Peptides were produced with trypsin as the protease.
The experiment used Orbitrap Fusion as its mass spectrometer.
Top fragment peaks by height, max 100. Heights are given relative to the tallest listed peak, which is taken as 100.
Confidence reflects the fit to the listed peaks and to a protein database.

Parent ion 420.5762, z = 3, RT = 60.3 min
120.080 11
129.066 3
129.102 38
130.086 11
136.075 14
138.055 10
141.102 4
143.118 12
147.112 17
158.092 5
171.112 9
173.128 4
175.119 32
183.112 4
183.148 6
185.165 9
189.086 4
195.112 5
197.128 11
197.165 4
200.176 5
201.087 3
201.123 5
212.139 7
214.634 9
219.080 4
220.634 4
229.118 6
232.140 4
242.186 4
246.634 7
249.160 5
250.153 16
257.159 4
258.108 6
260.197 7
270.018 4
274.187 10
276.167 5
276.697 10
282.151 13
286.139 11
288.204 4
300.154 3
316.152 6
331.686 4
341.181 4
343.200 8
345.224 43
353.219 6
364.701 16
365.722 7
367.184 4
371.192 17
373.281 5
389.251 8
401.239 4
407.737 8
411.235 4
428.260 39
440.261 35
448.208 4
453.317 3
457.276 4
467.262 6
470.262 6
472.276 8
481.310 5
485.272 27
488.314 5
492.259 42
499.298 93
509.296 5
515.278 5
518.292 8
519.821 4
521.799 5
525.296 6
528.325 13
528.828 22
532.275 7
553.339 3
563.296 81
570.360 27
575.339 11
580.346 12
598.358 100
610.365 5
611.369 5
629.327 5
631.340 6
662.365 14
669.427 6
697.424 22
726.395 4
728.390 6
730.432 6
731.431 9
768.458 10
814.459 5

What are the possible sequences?
  KVAEGLVAM(+15.99)AVR (firm)

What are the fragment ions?
175.119 [y1 +R], 274.187 [y2 +V], 345.224 [y3 +A], 492.259 [y4 +M(+15.99)], 246.634 [y4²⁺], 563.296 [y5 +A], 282.151 [y5²⁺], 662.365 [y6 +V], 331.686 [y6²⁺], 485.272 [b5], 598.358 [b6 +L], 697.424 [b7 +V], 768.458 [b8 +A], 158.092 [y1-NH3], 257.159 [y2-NH3], 428.260 [y4-CH4SO], 214.634 [y4-CH4SO²⁺], 499.298 [y5-CH4SO], 250.153 [y5-CH4SO²⁺], 141.102 [b3-H2O²⁺], 467.262 [b5-H2O], 580.346 [b6-H2O], 200.176 [a2], 457.276 [a5], 570.360 [a6], 669.427 [a7], 258.108 [internal AEG], 300.154 [internal VAE], 371.192 [internal AEGL]

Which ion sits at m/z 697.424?
The peak at m/z 697.424 is b7: the first 7 residues (KVAEGLV), charge 1+.

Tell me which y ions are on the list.
y1, y2, y3, y4, y5 and y6.